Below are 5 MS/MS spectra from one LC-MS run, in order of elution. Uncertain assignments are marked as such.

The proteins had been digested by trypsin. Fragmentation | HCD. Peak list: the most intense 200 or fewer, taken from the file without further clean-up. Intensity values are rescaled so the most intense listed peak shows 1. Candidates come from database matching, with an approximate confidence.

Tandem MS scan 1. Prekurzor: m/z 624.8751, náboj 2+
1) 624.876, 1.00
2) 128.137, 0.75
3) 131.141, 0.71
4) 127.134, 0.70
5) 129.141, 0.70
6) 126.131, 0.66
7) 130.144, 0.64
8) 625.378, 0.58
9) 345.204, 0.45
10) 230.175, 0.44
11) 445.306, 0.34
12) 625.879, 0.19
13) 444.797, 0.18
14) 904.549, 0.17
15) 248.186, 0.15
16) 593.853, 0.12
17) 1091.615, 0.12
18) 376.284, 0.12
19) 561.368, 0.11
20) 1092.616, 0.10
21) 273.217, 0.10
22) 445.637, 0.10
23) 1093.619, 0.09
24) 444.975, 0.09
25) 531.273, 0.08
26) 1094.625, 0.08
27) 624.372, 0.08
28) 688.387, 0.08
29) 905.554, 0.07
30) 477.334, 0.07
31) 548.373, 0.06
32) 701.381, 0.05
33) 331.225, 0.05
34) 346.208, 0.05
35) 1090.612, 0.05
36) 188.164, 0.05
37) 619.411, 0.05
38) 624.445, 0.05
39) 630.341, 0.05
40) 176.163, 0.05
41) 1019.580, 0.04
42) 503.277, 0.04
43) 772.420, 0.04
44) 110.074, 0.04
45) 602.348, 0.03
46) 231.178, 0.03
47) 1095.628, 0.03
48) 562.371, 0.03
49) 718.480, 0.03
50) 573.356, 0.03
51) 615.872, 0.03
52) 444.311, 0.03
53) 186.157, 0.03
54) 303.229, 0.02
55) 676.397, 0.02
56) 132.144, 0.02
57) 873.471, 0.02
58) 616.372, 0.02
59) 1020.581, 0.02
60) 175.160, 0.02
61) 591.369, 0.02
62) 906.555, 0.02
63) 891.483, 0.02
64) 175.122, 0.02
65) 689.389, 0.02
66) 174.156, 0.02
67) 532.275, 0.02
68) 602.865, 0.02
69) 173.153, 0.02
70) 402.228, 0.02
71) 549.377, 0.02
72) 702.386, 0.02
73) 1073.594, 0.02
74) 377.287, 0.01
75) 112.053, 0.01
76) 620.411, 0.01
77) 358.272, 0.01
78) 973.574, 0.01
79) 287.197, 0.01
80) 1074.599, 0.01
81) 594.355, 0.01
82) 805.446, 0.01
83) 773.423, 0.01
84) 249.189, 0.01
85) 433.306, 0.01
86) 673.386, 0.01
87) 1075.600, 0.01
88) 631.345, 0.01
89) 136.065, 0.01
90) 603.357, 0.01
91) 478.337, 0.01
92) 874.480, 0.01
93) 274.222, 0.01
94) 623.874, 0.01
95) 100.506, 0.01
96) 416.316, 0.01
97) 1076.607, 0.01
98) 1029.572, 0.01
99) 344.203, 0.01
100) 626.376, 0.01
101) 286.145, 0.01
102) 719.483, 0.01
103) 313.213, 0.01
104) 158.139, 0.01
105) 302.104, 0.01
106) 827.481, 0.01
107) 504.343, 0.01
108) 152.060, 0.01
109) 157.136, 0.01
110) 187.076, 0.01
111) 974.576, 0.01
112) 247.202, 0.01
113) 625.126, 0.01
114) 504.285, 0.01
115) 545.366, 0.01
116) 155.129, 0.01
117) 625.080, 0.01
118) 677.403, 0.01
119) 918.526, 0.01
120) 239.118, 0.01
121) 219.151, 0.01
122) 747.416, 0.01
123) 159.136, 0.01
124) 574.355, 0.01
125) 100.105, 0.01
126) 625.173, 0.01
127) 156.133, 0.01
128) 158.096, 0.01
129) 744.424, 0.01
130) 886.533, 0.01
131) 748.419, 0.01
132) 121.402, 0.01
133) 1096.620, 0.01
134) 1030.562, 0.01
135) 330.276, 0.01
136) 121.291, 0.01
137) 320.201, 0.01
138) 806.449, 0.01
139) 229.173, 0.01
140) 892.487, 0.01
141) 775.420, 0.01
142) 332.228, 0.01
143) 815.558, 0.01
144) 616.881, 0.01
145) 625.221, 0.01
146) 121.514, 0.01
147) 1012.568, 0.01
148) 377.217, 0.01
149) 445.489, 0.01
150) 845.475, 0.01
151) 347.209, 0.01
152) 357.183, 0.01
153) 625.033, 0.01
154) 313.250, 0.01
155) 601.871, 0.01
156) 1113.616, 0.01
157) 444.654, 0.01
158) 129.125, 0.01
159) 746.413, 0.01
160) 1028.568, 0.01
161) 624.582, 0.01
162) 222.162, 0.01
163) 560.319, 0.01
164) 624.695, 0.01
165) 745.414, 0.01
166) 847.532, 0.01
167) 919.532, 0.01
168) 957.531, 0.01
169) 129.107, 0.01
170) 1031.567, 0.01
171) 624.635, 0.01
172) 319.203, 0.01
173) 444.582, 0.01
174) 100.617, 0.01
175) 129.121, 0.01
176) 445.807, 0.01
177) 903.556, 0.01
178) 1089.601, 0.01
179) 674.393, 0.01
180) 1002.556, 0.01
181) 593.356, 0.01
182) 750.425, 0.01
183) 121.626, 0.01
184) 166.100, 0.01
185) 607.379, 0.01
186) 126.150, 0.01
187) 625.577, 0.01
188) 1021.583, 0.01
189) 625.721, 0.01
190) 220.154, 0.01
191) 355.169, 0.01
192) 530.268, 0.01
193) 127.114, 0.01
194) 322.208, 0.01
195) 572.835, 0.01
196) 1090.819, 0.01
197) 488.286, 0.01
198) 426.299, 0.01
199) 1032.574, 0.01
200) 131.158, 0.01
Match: [TMT6plex]-FAIDELRR [55%]
Observed mass: 1247.736 Da
Peaks accounted for: y1 (175.122); y2 (331.225); y3 (444.311); y4 (573.356); y5 (688.387); b3 (561.368); b4 (676.397); b5 (805.446); b6 (918.526); y1-NH3 (158.096); y2-H2O (313.213); y3-H2O (426.299); precursor-H2O^2 (615.872); precursor^2 (624.876); cleaved tag (230.175); tag reporter (126.131); tag reporter (127.134); tag reporter (128.137); tag reporter (129.125); tag reporter (129.141); tag reporter (130.144); tag reporter (131.141); tag reporter M+1 (132.144); cleaved tag M+1 (231.178); y2 M+1 (332.228); b3 M+1 (562.371); y4 M+1 (574.355); precursor-H2O^2 M+1 (616.372); b4 M+1 (677.403); y5 M+1 (689.389); b5 M+1 (806.449); b6 M+1 (919.532)

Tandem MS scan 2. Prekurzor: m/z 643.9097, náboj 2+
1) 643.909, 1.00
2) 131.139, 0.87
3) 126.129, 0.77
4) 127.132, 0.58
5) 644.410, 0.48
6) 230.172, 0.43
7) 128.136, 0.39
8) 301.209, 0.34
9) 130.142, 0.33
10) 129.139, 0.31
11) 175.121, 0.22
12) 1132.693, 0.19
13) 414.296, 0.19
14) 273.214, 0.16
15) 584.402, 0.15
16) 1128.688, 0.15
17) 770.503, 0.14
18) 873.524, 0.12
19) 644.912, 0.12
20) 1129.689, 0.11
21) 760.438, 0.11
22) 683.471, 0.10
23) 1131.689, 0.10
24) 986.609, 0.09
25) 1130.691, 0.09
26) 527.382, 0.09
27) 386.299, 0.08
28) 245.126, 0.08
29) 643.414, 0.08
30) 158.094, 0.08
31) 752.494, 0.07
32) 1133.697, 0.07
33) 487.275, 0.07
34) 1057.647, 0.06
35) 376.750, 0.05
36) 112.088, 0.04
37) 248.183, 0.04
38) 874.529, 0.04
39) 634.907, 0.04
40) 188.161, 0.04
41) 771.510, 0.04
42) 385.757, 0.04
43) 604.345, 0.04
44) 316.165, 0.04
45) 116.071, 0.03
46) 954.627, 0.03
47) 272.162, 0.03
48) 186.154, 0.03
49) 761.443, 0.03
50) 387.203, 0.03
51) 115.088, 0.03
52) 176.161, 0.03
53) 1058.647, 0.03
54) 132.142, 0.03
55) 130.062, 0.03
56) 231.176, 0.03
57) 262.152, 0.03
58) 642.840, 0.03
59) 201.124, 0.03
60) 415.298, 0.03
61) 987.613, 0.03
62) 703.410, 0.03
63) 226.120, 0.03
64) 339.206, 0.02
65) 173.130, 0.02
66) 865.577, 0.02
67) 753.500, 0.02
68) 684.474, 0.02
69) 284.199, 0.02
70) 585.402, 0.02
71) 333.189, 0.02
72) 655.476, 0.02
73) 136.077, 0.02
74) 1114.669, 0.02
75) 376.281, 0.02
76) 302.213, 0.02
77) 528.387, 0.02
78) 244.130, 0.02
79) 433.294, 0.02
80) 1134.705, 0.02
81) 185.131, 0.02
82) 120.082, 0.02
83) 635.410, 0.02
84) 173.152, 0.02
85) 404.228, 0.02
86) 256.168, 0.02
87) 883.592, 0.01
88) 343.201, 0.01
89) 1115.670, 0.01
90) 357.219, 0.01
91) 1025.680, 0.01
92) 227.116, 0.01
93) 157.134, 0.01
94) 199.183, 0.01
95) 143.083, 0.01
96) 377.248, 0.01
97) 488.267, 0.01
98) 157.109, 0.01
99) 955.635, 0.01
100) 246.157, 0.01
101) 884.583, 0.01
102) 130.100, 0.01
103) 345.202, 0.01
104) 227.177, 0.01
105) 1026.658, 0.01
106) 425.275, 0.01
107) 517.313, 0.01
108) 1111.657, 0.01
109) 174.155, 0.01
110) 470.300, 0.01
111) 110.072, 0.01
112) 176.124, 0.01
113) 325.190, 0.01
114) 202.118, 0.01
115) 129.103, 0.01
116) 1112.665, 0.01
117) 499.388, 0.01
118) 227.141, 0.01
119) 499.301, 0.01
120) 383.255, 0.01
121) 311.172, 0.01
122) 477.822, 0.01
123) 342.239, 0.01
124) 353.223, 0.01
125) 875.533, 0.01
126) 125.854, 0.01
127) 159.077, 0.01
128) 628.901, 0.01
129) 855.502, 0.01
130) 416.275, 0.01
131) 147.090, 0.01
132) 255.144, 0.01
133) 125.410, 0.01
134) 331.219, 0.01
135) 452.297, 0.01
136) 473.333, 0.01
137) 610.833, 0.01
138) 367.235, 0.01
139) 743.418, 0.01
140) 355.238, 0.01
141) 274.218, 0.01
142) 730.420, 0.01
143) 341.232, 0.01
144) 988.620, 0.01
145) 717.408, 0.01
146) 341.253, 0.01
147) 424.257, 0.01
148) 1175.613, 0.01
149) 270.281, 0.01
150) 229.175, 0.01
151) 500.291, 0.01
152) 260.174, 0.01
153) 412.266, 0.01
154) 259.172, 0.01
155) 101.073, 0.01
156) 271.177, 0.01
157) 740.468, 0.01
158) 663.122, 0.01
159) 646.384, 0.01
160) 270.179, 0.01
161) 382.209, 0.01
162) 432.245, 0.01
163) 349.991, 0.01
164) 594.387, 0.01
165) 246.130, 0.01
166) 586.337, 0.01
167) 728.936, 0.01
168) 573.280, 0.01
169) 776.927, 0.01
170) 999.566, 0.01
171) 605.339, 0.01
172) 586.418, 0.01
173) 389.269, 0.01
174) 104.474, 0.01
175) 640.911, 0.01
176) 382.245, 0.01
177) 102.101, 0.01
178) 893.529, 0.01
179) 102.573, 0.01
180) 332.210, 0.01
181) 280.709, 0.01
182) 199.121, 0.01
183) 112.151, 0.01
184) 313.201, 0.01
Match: [TMT6plex]-ALATLALTQR [50%]
Observed mass: 1285.805 Da
Peaks accounted for: y1 (175.121); y3 (404.228); y4 (517.313); y8 (873.524); y9 (986.609); b1 (301.209); b2 (414.296); b6 (770.503); b7 (883.592); y1-H2O (157.109); y1-NH3 (158.094); y3-NH3 (387.203); y4-H2O (499.301); y4-NH3 (500.291); y8-H2O (855.502); b6-H2O (752.494); b7-H2O (865.577); a1 (273.214); a2 (386.299); precursor-H2O^2 (634.907); precursor^2 (643.909); LTQ-H2O internal (325.190); LTQ internal (343.201); ATLA internal (357.219); immonium Q (101.073); immonium R-NH3 (112.088); cleaved tag (230.172); tag reporter (126.129); tag reporter (127.132); tag reporter (128.136); tag reporter (129.139); tag reporter (130.142); tag reporter (131.139); tag reporter M+1 (132.142); y1 M+1 (176.124); cleaved tag M+1 (231.176); a1 M+1 (274.218); b1 M+1 (302.213); b2 M+1 (415.298); precursor-H2O^2 M+1 (635.410); precursor^2 M+1 (644.410); precursor^2 M+2 (644.912); b6-H2O M+1 (753.500); b6 M+1 (771.510); y8 M+1 (874.529); y8 M+2 (875.533); y9 M+1 (987.613); y9 M+2 (988.620)

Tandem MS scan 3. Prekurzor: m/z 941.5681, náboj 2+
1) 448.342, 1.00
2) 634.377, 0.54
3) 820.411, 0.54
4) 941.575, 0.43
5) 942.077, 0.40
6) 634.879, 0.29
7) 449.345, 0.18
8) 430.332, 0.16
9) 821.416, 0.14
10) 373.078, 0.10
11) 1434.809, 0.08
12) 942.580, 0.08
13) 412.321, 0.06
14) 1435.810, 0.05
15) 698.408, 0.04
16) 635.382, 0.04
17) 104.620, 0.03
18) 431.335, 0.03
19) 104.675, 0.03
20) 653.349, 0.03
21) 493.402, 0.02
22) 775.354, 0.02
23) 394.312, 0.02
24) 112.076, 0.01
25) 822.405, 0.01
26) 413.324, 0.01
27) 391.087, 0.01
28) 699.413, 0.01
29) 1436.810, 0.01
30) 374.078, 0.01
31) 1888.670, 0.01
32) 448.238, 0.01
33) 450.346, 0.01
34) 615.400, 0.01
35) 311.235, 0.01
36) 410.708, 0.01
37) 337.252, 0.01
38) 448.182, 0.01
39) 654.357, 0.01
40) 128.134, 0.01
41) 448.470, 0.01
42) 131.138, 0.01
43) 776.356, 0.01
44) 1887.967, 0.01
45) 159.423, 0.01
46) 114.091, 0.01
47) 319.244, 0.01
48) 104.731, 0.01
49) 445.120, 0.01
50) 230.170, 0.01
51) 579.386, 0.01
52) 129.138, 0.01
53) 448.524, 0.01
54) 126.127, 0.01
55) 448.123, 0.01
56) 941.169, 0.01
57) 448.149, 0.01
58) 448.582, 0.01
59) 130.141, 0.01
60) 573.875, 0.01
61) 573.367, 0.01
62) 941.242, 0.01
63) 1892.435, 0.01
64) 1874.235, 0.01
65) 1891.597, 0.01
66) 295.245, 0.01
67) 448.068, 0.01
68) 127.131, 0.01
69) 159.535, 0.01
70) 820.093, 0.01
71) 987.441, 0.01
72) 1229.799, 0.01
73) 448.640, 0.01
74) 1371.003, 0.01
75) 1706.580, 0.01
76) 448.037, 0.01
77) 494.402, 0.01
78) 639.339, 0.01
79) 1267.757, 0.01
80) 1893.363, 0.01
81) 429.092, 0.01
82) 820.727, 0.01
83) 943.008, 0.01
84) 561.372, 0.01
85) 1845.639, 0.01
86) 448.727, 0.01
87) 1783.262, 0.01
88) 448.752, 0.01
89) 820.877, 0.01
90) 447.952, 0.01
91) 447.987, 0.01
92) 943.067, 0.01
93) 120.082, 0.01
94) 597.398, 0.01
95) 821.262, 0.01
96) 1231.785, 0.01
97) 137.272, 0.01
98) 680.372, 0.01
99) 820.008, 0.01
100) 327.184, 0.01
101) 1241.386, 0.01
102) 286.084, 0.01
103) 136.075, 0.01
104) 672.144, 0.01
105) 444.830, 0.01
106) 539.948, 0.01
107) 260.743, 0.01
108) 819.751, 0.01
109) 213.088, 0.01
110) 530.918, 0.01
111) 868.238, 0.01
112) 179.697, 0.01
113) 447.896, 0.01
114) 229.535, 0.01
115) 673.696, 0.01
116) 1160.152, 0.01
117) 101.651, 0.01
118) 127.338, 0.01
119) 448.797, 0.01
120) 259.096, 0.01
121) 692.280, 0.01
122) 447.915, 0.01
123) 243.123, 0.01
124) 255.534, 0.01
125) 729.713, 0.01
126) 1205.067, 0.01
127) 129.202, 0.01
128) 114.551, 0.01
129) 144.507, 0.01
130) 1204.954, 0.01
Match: unknown
Observed mass: 1881.122 Da

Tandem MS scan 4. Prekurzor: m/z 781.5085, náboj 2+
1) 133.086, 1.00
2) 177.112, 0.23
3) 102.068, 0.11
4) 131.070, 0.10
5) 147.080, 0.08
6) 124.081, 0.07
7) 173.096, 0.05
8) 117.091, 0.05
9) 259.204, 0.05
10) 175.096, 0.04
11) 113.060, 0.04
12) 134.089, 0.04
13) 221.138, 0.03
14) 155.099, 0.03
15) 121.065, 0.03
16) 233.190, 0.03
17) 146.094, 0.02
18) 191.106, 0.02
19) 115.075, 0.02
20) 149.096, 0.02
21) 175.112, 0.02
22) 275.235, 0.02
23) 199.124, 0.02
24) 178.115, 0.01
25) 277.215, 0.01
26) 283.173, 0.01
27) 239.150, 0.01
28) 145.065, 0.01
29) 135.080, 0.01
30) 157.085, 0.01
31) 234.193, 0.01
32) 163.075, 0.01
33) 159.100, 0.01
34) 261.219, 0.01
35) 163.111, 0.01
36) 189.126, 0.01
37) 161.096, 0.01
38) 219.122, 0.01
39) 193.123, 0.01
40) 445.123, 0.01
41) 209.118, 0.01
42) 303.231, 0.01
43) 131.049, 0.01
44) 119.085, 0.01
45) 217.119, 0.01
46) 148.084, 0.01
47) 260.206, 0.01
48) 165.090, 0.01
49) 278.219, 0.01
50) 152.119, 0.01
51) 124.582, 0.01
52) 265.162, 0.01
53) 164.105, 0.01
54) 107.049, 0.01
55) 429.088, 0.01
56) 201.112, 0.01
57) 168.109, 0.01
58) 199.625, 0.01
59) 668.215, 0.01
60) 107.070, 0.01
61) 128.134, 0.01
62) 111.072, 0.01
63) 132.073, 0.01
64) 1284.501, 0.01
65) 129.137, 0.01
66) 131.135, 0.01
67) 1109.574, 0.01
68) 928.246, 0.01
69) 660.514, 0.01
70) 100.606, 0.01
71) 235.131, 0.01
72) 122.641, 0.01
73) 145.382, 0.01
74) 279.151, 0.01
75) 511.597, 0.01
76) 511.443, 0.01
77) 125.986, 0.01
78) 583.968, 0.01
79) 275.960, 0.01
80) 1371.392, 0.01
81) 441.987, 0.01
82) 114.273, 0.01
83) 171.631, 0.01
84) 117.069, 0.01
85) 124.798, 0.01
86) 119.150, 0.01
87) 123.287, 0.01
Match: unassigned
Observed mass: 1561.002 Da

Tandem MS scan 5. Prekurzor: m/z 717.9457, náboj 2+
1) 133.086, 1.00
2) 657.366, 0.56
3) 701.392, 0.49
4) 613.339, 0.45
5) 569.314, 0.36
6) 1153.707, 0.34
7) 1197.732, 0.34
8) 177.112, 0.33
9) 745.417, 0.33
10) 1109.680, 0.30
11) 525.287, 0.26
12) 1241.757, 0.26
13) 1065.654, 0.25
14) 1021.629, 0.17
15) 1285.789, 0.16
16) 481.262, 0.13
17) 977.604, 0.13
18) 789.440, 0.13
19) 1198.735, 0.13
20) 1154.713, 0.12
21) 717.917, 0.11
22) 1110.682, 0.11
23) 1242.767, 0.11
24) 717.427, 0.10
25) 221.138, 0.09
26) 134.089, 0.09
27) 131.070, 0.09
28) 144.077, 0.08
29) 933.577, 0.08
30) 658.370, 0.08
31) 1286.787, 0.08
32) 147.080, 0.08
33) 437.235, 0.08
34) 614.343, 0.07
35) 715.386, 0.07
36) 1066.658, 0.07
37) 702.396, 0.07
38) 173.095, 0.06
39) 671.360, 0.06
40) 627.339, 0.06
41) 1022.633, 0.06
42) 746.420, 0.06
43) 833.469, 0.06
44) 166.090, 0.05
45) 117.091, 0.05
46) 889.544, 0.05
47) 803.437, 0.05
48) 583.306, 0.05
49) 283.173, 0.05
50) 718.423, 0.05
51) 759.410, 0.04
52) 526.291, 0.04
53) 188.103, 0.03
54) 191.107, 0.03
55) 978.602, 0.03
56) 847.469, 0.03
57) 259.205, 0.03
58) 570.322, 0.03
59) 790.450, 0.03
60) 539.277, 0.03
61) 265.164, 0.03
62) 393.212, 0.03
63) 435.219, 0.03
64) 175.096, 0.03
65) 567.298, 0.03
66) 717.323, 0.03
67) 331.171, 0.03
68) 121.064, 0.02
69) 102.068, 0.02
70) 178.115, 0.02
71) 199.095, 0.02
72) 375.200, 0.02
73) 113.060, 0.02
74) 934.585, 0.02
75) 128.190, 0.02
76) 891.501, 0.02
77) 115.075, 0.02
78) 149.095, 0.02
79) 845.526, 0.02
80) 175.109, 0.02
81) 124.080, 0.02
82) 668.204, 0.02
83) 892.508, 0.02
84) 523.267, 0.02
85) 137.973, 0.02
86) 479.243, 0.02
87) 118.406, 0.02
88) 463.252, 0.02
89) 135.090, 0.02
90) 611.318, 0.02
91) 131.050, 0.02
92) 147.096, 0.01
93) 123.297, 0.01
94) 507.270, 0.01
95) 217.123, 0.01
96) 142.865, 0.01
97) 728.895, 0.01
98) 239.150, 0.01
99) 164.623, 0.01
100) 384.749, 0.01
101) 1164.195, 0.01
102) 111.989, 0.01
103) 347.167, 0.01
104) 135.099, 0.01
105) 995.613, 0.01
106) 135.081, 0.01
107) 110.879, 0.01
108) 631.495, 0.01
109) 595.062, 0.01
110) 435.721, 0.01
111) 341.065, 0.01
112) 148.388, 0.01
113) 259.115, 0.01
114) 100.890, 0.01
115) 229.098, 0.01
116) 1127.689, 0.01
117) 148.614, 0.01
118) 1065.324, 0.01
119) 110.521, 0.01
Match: unassigned
Observed mass: 1433.877 Da